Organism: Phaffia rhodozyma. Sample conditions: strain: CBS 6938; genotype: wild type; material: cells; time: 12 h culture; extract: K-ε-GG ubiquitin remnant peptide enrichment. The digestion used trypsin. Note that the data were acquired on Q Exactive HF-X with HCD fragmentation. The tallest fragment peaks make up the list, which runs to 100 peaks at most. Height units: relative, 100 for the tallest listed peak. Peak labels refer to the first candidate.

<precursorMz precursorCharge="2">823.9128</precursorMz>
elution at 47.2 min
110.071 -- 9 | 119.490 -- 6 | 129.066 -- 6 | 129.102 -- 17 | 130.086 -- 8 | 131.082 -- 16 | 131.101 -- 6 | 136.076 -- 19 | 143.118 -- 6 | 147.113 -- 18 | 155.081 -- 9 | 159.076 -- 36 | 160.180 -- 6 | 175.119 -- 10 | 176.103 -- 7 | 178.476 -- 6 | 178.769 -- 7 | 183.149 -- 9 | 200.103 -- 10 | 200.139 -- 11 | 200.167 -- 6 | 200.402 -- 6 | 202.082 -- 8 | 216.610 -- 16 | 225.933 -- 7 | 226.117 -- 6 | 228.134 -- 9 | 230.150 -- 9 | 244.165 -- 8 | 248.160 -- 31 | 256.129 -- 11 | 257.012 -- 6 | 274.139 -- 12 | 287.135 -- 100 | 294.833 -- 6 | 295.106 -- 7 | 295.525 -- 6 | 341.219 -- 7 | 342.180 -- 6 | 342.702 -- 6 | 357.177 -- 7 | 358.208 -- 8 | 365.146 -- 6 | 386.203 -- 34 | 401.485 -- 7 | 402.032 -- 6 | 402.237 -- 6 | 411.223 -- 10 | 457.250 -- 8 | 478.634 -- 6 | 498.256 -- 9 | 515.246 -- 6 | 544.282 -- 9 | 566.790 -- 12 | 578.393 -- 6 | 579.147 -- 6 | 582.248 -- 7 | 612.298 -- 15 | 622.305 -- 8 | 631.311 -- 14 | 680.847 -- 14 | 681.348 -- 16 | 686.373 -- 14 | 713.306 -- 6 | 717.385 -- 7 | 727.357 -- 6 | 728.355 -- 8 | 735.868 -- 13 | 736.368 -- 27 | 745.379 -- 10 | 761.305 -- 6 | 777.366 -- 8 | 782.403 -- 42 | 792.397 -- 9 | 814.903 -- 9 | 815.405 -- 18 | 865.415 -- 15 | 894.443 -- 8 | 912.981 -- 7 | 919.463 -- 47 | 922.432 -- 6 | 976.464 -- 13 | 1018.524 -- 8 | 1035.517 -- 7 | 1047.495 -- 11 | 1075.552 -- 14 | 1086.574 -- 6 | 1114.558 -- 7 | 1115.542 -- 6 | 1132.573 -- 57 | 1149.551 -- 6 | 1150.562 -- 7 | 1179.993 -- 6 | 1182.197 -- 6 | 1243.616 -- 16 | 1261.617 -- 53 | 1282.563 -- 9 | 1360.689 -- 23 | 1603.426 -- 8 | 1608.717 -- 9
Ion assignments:
imm(H) 110.071
y1-18 129.102
y1-17 130.086
a2 131.082
imm(Y) 136.076
y1 147.113
b2 159.076
int(AQ) 200.103
int(QV-28) 200.139
int(NS) 202.082
int(QV) 228.134
y2-18 230.150
y2 248.160
b3 287.135
int(QVE) 357.177
a4 358.208
int(NSY) 365.146
b4 386.203
y3 411.223
y4 498.256
b5 515.246
y11^2 566.790
y5 612.298
y12-18^2 622.305
y12^2 631.311
y13^2 680.847
y13^2 13C 681.348
b8 728.355
y14-18^2 735.868
y14-17^2 736.368
y7 782.403
precursor-18^2 814.903
b9 865.415
a10 894.443
y8 919.463
b10 922.432
y9 1018.524
b11 1035.517
y10 1075.552
y11-18 1114.558
y11-17 1115.542
y11 1132.573
y12-18 1243.616
y12 1261.617
y13 1360.689
Top candidate: SAQVEGGVHGLNSYTK [99%]
Mods: none
Molecular formula: C70H111N21O25
Mass error: +3.1 ppm
Protein match: Inosine-5'-monophosphate dehydrogenase (A0A0F7SXB9)
Observed mass: 1645.811 Da
Cleavage: one end was not made by the enzyme
Residues the ladder does not order: S1-A2